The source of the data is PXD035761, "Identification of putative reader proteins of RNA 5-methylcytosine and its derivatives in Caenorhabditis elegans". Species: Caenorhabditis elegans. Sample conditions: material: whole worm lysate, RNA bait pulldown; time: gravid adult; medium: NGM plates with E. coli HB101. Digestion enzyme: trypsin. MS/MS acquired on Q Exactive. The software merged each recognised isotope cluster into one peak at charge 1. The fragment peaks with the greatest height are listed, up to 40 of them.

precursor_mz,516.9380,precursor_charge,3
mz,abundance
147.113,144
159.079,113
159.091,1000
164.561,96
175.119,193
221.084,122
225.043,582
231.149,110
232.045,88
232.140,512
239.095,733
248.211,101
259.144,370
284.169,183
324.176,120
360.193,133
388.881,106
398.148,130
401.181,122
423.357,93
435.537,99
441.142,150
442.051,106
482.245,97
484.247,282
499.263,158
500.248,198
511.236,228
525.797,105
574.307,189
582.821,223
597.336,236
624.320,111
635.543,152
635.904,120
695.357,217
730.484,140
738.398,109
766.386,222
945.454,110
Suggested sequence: HEMLLAAWLAEHK
Reliability: near certain, 99%
Modifications: none; Theoretical neutral mass: 1547.7919 Da; Precursor mass error: +0.2 ppm; Matched intensity: 37%; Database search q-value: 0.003; Protein match: Dynein heavy chain, cytoplasmic (dhc-1, Q19020); Position in protein: 2519-2531; Neutral mass: 1547.792 Da; Order not shown by the fragments: H1-M3, A10-E11
Matched peaks: y1 (147.11), y2 (284.17), y4 (484.25), y5 (597.34), b3 (398.15), b4 (511.24), b5 (624.32), b6 (695.36), b7 (766.39), a7 (738.40), internal WLAE (500.25), imm. W (159.09)